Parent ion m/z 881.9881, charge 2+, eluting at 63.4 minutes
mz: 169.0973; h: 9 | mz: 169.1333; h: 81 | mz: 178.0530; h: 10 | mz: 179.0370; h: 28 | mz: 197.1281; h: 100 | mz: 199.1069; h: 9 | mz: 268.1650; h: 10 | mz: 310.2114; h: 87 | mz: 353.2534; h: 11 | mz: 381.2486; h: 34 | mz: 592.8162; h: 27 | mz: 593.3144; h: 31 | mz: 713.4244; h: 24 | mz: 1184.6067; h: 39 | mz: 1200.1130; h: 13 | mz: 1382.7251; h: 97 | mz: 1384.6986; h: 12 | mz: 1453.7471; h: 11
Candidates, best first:
1) PVLAPTPASSEPTVAAVR (prob. 90%)
Modified residues: none
Backbone bonds with an ion: 5 of 17
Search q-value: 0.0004
Stretches of unproven order: P1-V2, P5-T6, P7-E11, P12-R18
Identified fragments:
713.4244: y7
592.8162: y12^2+
1382.7251: y14
1453.7471: y15
197.1281: b2
310.2114: b3
381.2486: b4
169.1333: a2
353.2534: a4
169.0973: int AP
199.1069: int PT
593.3144: y12^2+ isotope

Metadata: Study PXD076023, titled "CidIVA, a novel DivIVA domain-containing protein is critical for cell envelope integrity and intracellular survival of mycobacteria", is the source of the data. Proteins were cut into peptides with trypsin. Spectra were recorded on orbitrap using HCD fragmentation.